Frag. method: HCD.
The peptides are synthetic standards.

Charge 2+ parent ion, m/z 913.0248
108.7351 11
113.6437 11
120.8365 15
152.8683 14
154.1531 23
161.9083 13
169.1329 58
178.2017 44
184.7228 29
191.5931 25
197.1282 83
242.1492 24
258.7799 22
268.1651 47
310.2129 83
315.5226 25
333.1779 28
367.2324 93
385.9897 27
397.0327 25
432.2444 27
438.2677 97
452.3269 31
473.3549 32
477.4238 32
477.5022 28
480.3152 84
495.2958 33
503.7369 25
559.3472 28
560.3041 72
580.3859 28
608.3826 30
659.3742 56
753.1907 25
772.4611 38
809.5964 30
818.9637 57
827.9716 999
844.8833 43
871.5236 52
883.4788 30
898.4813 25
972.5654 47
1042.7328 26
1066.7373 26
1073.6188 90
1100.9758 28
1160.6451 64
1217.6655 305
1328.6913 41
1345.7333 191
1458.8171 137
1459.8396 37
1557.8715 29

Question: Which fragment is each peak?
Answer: 333.1779 = y_3 +ADK; 432.2444 = y_4 +V; 560.3041 = y_5 +Q; 659.3742 = y_6 +V; 772.4611 = y_7 +I; 871.5236 = y_8 +V; 972.5654 = y_9 +T; 1073.6188 = y_10 +T; 1160.6451 = y_11 +S; 1217.6655 = y_12 +G; 1345.7333 = y_13 +Q; 1458.8171 = y_14 +L; 1557.8715 = y_15 +V; 827.9716 = y_16++ +P; 268.1651 = b_3 +GIP; 367.2324 = b_4 +V; 480.3152 = b_5 +L; 608.3826 = b_6 +Q; 1328.6913 = y_13-NH3; 818.9637 = y_16-H2O++; 169.1329 = int PV-CO; 197.1282 = int PV; 242.1492 = int LQ; 310.2129 = int IPV; 438.2677 = int PVLQ; 495.2958 = int PVLQG

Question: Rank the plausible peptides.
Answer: GIPVLQGSTTVIVQVADK
Probability: 99%